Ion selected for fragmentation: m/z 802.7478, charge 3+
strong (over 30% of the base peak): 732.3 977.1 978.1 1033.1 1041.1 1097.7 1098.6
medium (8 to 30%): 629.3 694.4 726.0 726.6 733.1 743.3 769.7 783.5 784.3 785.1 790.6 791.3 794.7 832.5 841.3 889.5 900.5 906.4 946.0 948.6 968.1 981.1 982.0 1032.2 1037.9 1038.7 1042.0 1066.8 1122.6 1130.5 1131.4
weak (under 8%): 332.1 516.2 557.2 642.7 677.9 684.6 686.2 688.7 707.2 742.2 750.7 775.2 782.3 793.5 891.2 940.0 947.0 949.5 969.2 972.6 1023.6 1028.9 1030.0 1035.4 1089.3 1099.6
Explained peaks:
m/z 332.1: y3
m/z 516.2: y5
m/z 629.3: y6
m/z 694.4: y19+++
m/z 732.3: y20+++
m/z 743.3: y7
m/z 783.5: y14++
m/z 841.3: b8 or y15++
m/z 889.5: b16++ or y8-NH3
m/z 906.4: y8
m/z 946.0: b17++
m/z 948.6: y17++
m/z 968.1: y18-H2O++
m/z 972.6: b18-H2O++
m/z 977.1: y18++
m/z 982.0: b18++
m/z 1032.2: y19-H2O++
m/z 1035.4: y9
m/z 1037.9: b19++
m/z 1041.1: y19++
m/z 1066.8: b20++
m/z 1097.7: y20++
m/z 1122.6: y10
m/z 1130.5: b21++
Best match: VLIQGNTDERGTSEYNLALGQK 99%
Calculated mass: 2405.2187 Da; Mass error: +1.2 ppm; Bond coverage: 15 of 21; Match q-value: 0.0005; Protein match: Peptidoglycan-associated lipoprotein (pal, A0A2N4TX27); Location: 103-124; Order not fixed by the main ion series: V1-L2, N6-D8, E9-T12

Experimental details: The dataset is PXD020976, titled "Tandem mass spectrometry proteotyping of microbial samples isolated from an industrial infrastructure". The peptides come from proteins digested with trypsin. The data come from LTQ Orbitrap. Expect fragment mass errors of up to 0.5 m/z.